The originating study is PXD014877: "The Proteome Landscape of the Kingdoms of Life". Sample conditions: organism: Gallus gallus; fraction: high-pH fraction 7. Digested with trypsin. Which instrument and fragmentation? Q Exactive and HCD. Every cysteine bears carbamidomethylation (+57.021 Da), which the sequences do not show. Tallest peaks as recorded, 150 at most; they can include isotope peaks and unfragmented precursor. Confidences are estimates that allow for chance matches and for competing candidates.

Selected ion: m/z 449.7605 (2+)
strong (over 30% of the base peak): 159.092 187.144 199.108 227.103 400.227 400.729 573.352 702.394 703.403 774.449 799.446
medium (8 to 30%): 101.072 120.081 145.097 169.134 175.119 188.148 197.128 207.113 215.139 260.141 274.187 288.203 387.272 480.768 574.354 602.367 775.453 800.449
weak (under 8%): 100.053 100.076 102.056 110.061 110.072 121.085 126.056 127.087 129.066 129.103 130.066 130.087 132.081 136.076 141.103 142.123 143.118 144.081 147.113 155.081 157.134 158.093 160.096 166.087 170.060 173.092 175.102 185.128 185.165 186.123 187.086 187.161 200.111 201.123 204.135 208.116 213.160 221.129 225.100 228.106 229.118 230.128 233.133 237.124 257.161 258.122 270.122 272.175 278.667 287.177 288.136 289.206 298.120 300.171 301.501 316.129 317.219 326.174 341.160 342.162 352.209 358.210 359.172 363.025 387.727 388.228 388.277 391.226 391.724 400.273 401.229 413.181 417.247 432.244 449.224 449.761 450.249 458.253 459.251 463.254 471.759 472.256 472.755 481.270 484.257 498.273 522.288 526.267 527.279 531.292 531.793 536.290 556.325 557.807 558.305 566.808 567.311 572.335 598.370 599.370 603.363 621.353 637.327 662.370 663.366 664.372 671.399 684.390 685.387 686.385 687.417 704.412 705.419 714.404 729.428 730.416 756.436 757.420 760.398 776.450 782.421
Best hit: VPEWIVR (0.99)
PTMs: none
Molecular formula: C43H67N11O10
Mass error: -0.9 ppm
Explained intensity: 59%
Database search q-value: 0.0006
Precursor neutral mass: 897.506 Da
Residues the ladder does not order: none
Matched peaks: 175.12: y1; 274.19: y2; 387.27: y3; 573.35: y4; 287.18: y4++; 702.39: y5; 799.45: y6; 400.23: y6++; 197.13: b2; 326.17: b3; 158.09: y1-NH3; 257.16: y2-NH3; 556.33: y4-NH3; 278.67: y4-NH3++; 684.39: y5-H2O; 782.42: y6-NH3; 391.23: y6-H2O++; 169.13: a2; 449.76: precursor++; 185.17: IV-CO internal; 199.11: PE-CO internal; 213.16: IV internal; 227.10: PE internal; 272.18: WI-CO internal; 288.14: EW-CO internal; 298.12: EW-H2O internal; 300.17: WI internal; 316.13: EW internal; 413.18: PEW internal; 526.27: PEWI internal; 102.06: imm. E; 159.09: imm. W; 160.10: imm. W iso1; 200.11: PE-CO internal iso1; 228.11: PE internal iso1; 388.28: y3 iso1; 391.72: y6-H2O++ iso1; 400.73: y6++ iso1; 401.23: y6++ iso2; 574.35: y4 iso1; 685.39: y5-H2O iso1; 686.39: y5-H2O iso2; 703.40: y5 iso1; 704.41: y5 iso2; 705.42: y5 iso3; 800.45: y6 iso1